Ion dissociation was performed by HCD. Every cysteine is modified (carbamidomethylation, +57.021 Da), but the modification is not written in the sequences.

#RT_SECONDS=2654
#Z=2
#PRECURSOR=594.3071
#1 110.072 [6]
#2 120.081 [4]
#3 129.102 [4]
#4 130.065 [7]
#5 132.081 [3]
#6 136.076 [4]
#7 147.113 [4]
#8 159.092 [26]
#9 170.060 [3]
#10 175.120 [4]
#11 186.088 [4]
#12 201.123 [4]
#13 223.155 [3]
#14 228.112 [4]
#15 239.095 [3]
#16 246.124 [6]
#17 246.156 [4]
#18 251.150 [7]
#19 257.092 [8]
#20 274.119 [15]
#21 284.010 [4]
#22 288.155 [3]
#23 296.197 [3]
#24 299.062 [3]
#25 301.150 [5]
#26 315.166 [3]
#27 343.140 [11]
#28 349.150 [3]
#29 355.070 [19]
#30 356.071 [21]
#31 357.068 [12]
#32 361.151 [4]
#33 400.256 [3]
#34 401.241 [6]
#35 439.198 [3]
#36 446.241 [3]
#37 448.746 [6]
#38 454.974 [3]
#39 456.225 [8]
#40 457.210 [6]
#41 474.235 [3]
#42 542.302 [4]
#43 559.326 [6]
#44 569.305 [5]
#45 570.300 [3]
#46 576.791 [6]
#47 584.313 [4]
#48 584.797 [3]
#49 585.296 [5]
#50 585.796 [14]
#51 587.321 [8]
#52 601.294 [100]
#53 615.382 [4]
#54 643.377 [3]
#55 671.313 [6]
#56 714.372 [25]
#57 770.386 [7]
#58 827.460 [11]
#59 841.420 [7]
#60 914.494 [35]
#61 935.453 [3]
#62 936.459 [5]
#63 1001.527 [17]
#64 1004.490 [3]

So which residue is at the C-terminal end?
Arginine, R.

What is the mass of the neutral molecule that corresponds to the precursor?
1186.600 Da, obtained as 2 × (m/z − 1.00728).

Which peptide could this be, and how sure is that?
WSSLLPEEAR
ID confidence: firm, 99%
Next best: -

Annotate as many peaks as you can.
175.120 is y1+ | 246.156 is y2+ | 601.294 is y5+ | 301.150 is y5++ | 714.372 is y6+ | 827.460 is y7+ | 914.494 is y8+ | 1001.527 is y9+ | 274.119 is b2+ | 361.151 is b3+ | 474.235 is b4+ | 587.321 is b5+ | 448.746 is y8-H2O++ | 343.140 is b3-H2O+ | 456.225 is b4-H2O+ | 569.305 is b5-H2O+ | 246.124 is a2+ | 446.241 is a4+ | 559.326 is a5+ | 585.296 is precursor-H2O++ | 585.796 is precursor-NH3++ | 201.123 is int SL | 288.155 is int SSL | 401.241 is int SSLL | 159.092 is Imm-W

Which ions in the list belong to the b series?
b2, b3, b4 and b5.

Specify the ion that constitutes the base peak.
For m/z 601.294, the assignment is y5+: the last 5 residues (PEEAR), charge 1+.

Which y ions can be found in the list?
y1, y2, y5, y6, y7, y8 and y9.

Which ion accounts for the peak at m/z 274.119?
The ion b2+ gives the peak at m/z 274.119; it corresponds to the first 2 residues (WS), charge 1+.